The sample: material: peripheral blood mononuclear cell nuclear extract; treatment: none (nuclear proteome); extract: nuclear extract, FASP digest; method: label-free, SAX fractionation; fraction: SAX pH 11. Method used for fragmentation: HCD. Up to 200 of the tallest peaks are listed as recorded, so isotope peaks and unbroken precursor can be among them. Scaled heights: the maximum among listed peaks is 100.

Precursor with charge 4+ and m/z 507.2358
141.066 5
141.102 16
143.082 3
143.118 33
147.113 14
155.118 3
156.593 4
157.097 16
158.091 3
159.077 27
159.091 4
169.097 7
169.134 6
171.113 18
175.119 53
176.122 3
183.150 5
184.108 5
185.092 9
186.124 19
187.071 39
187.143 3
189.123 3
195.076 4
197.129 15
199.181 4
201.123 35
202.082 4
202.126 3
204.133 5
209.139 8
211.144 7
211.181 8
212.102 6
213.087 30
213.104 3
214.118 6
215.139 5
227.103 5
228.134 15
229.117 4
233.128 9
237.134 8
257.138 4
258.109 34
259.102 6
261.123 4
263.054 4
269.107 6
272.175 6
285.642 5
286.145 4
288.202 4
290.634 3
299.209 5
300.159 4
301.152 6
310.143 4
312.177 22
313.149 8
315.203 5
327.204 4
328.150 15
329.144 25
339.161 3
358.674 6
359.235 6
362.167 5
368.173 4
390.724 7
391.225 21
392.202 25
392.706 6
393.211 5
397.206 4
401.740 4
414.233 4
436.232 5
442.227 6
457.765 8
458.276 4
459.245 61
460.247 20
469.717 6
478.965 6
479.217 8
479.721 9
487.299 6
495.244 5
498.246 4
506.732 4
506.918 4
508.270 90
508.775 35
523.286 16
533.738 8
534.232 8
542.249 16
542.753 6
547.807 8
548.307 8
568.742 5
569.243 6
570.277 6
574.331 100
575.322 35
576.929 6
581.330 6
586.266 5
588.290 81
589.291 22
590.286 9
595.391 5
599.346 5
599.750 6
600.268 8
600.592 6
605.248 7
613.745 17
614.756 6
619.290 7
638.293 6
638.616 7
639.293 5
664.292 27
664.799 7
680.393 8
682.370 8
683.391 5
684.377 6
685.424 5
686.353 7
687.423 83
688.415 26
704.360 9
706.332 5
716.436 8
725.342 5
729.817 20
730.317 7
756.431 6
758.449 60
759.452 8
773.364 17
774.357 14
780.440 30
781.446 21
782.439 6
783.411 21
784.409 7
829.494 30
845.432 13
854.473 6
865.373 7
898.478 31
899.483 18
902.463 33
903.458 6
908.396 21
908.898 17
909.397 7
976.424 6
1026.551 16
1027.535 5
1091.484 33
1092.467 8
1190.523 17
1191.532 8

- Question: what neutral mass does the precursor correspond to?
  In daltons, 2024.914, from (m/z − 1.00728) × 4.

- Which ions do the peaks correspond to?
  y1 +R at 175.119, y2 +H at 312.177, y2++ at 156.593, y3 +F at 459.245, y4 +E at 588.290, y7 +EC[Carbamidomethyl]V at 976.424, y9 +VD at 1190.523, y10++ +H at 664.292, y11++ +M at 729.817, y14+++ +NGV at 576.929, y15++ +S at 908.396, y16+++ +P at 638.293, y16++++ at 478.965, b2 +LP at 211.144, y1-NH3 at 158.091, y4-H2O at 570.277, y4-H2O++ at 285.642, a2 at 183.150, int(SNG) at 259.102, int(VMH) at 368.173, int(PSNGVM) at 586.266, y1 13C at 176.122, y4-H2O++ 13C at 286.145, y3 13C at 460.247, y16++++ 13C at 479.217, y4 13C at 589.291, y10++ 13C at 664.799, y11++ 13C at 730.317, y15++ 13C at 908.898, y15++ 13C2 at 909.397, y9 13C at 1191.532

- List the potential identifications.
  LPSNGVMHVDEC[Carbamidomethyl]VEFHR, probability 99%